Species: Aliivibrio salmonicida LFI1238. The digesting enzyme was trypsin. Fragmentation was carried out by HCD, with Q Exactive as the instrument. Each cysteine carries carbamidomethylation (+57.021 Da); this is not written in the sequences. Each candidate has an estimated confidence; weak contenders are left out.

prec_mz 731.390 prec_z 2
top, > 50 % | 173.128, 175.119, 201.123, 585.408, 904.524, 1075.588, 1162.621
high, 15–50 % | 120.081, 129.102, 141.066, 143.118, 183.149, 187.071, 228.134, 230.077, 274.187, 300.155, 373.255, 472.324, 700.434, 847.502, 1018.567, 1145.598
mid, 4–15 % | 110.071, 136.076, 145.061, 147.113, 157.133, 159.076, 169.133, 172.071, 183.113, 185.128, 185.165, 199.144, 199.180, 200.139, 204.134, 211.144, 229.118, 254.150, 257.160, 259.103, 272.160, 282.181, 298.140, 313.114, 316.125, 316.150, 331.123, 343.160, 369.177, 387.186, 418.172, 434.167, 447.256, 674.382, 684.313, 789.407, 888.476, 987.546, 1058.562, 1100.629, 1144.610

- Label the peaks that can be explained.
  {"y1": 175.119, "y2": 274.187, "y3": 373.255, "y4": 472.324, "y5": 585.408, "y6": 700.434, "y7": 847.502, "y8": 904.524, "y9": 1018.567, "y10": 1075.588, "y11": 1162.621, "b2": 187.071, "b3": 300.155, "b4": 387.186, "y2-NH3": 257.160, "y10-NH3": 1058.562, "y11-H2O": 1144.610, "y11-NH3": 1145.598, "b4-H2O": 369.177, "a2": 159.076, "a3": 272.160, "int. SG": 145.061, "int. GN": 172.071, "int. IS-CO": 173.128, "int. IS-H2O": 183.113, "int. VV": 199.144, "int. IS": 201.123, "int. DI": 229.118, "int. SGN": 259.103, "int. DIS-H2O": 298.140, "int. SGNG": 316.125, "int. DIS": 316.150, "int. NGFD": 434.167, "imm(F)": 120.081}

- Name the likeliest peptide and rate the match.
  ADISGNGFDIVVVR
Probability correct: 99%

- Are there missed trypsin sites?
  The peptide contains none.